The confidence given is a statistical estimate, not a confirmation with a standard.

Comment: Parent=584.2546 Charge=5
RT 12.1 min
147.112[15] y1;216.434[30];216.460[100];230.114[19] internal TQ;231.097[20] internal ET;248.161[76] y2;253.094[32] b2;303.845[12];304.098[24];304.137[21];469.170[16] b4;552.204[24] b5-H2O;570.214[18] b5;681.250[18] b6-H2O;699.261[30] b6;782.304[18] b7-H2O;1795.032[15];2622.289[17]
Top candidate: DHSETETQTEEHTEQEKEEEKDTK (confidence 0.90)
Mods: none; Chemical formula: C116H181N33O55; Calculated mass: 2916.2381 Da; Mass error: -0.5 ppm; Explained intensity: 57%; Bonds covered: 6 of 23; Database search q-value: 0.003; Source protein: Optineurin (OPTN, Q3ZC32); Location: 264-287; Precursor neutral mass: 2916.237 Da

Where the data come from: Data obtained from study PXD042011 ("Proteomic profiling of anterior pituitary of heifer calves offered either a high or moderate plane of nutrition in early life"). Derived from Bos taurus. Experimental condition: material: anterior pituitary; treatment: high plane of nutrition; time: 21 weeks of age. Digested with trypsin. Acquisition details: instrument Q Exactive HF, fragmentation HCD.